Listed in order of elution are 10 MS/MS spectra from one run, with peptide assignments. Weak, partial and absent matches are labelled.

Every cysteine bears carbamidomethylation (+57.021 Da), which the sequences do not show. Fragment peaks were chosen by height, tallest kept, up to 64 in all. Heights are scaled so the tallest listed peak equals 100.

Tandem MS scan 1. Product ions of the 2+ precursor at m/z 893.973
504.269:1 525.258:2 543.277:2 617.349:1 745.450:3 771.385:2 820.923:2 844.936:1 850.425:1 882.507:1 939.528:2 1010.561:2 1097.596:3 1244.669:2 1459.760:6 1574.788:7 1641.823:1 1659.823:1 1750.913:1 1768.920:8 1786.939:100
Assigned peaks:
ion	m/z
y4+	504.269
b5+	543.277
y5+	617.349
y6+	745.450
b14++	771.385
b15++	820.923
y7+	882.507
y8+	939.528
y9+	1010.561
y10+	1097.596
y11+	1244.669
y13+	1459.760
y14+	1574.788
precursor+	1786.939
Matches:
1. VIDNTFSAGHKIEEVK [99%]
Organism: Chryseobacterium nematophagum | Neutral mass: 1785.931 Da

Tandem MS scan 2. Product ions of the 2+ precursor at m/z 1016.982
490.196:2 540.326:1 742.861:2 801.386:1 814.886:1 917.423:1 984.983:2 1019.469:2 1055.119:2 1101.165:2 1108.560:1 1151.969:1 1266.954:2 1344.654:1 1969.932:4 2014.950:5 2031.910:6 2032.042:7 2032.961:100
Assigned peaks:
ion	m/z
y5+	540.326
y8+	917.423
precursor-CH4SO++	984.983
y12+	1344.654
Matches:
1. SYAGFYQSVIDDM(+15.99)KAHGK [60%]
Neutral mass: 2031.949 Da

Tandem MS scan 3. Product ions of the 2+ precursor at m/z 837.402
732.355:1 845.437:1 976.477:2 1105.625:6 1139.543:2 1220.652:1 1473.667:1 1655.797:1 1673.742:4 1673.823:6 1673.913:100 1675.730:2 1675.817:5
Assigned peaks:
ion	m/z
y6+	732.355
y7+	845.437
y8+	976.477
y9+	1139.543
y12+	1473.667
Matches:
1. TVNGYYMLEQQAEK [90%]
Neutral mass: 1672.789 Da

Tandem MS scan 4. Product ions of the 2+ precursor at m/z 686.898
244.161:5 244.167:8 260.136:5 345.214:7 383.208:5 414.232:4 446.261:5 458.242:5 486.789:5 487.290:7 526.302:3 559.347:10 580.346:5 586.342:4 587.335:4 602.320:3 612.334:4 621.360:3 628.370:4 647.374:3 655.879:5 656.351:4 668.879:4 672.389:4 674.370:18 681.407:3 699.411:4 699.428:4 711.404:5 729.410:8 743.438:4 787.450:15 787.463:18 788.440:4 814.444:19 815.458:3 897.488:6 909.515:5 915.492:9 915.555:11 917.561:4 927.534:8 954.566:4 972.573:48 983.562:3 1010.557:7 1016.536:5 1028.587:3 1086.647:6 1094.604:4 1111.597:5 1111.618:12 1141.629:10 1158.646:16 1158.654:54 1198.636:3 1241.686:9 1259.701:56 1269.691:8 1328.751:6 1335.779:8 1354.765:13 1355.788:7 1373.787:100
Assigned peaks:
ion	m/z
y2+	244.167
y3+	345.214
b3-H2O+	383.208
internal GKLD	414.232
y4+	446.261
b4+	458.242
y9++	486.789
y5+	559.347
b5+	586.342
y11-H2O++	621.360
y6+	674.370
b6-H2O+	681.407
b6+	699.411
y7+	787.450
b7+	814.444
b8-H2O+	909.515
y8+	915.555
b8+	927.534
y9-H2O+	954.566
y9+	972.573
b9-H2O+	1010.557
b9+	1028.587
b10-H2O+	1111.618
y10-NH3+	1141.629
y10+	1158.654
y11-H2O+	1241.686
y11+	1259.701
Matches:
1. ITWGKLDITTPK [99%]
Neutral mass: 1371.781 Da

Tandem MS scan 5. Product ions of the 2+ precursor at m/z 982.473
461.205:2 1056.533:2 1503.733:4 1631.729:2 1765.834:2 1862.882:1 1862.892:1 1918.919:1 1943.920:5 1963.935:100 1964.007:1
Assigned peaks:
ion	m/z
y9+	1056.533
precursor+	1963.935
Matches:
1. MLLEEEYPTYLNASYK [60%]
Neutral mass: 1962.931 Da

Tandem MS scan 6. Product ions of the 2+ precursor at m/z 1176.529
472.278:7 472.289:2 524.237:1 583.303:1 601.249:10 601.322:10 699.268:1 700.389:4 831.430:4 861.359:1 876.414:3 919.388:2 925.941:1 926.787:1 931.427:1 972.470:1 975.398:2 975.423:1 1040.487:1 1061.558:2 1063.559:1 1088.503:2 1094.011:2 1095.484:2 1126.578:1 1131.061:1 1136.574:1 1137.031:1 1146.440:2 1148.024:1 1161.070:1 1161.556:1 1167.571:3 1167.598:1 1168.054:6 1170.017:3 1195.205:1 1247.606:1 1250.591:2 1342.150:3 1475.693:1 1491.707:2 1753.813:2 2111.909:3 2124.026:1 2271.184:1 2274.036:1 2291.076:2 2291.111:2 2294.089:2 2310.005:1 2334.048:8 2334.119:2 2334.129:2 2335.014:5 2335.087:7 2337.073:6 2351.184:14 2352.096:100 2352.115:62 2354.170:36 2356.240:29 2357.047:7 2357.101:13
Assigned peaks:
ion	m/z
y4+	472.278
y5-H2O+	583.303
b5+	601.249
y5+	601.322
y6+	700.389
y7+	831.430
b7+	861.359
y17++	876.414
b9+	975.398
y15+	1491.707
Matches:
1. QIDDEPYGGGAGMVMMVEPLDK [90%]
Organism: Chryseobacterium nematophagum | Neutral mass: 2351.043 Da

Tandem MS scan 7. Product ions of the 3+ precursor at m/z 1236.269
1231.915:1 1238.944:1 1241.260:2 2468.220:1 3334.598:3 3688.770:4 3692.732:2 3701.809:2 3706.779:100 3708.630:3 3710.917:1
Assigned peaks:
ion	m/z
y33+	3334.598
precursor+	3706.779
Matches:
1. TGDVPVGFTATNHTTGGNSGSPALDAYGNLIGLNFDR [60%]
Neutral mass: 3705.785 Da

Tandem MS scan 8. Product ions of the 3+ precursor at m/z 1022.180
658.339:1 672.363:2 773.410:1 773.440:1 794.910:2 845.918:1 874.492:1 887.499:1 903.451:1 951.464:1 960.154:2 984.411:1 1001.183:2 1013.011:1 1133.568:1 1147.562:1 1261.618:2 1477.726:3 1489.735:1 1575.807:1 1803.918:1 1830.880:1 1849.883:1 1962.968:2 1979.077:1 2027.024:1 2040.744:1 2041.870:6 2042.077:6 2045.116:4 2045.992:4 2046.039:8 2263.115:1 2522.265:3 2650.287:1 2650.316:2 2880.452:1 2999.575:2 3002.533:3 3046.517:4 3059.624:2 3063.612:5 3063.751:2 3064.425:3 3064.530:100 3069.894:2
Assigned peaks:
ion	m/z
b6+	672.363
b7+	773.410
y6+	773.440
y13++	794.910
b15++	845.918
y7+	874.492
y24+++	960.154
y10+	1261.618
y12+	1489.735
b14+	1575.807
b16+	1803.918
y15+	1849.883
y16+	1962.968
y21+	2522.265
y22+	2650.316
precursor+	3064.530
Matches:
1. SVLDKETESLLNM(+15.99)VDLEEETIEEVKR [90%]
Organism: Chryseobacterium nematophagum | Neutral mass: 3063.518 Da

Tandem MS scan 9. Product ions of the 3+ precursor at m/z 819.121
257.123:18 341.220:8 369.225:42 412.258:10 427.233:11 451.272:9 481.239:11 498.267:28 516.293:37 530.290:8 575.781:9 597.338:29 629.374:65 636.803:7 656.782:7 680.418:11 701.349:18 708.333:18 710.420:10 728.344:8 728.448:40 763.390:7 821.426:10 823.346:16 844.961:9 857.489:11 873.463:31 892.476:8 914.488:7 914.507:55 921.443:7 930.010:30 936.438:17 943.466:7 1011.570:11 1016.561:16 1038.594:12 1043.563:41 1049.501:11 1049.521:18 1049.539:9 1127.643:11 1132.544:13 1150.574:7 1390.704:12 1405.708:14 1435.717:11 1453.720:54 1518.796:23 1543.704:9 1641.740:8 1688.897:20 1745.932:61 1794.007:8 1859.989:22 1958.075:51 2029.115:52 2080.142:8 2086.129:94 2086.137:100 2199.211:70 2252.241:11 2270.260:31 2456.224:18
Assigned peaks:
ion	m/z
b3+	257.123
internal LGAV	341.220
b5+	427.233
b6-NH3+	481.239
b6+	498.267
b7+	597.338
y6+	708.333
b8+	710.420
y7+	821.426
y17++	844.961
y18++	873.463
y19++	930.010
y22-CH4SO++	1011.570
y22++	1043.563
y14+	1405.708
y15+	1518.796
y17+	1688.897
y18+	1745.932
y20+	1958.075
y21+	2029.115
y22+	2086.129
y23+	2199.211
y24-H2O+	2252.241
y24+	2270.260
Matches:
1. NAALGAVLGGIIGGVTGNVIGNKM(+15.99)DK [90%]
Organism: Chryseobacterium nematophagum | Neutral mass: 2454.341 Da

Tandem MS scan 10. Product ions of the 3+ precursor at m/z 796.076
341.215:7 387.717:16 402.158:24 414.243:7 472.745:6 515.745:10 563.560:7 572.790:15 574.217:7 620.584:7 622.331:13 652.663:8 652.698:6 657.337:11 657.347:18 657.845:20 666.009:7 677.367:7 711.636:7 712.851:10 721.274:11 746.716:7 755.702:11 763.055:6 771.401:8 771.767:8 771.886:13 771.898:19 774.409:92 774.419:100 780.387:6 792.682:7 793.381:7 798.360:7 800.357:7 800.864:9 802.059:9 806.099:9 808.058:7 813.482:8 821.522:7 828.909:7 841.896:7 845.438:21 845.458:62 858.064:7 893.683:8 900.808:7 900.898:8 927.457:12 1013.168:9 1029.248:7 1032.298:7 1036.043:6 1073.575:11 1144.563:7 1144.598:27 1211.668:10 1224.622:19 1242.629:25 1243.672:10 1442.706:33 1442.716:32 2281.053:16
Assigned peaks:
ion	m/z
y7++	387.717
b4+	402.158
b6+	574.217
y12++	622.331
y6+	677.367
b7+	721.274
y7+	774.419
y8+	845.458
y10+	1073.575
y11+	1144.598
b12-H2O+	1224.622
b12+	1242.629
y12+	1243.672
b14+	1442.716
Matches:
1. DTNAGDFPLVLVAEVAPPVYNGK [90%]
Organism: Chryseobacterium nematophagum | Neutral mass: 2385.206 Da

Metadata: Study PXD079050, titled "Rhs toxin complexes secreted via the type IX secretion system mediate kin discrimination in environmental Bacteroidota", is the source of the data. Species: Chryseobacterium nematophagum. Conditions of this sample: material: culture supernatant (secreted proteins); time: overnight culture; extract: TCA precipitation. Proteolytic enzyme: trypsin. The spectra were recorded on timsTOF HT.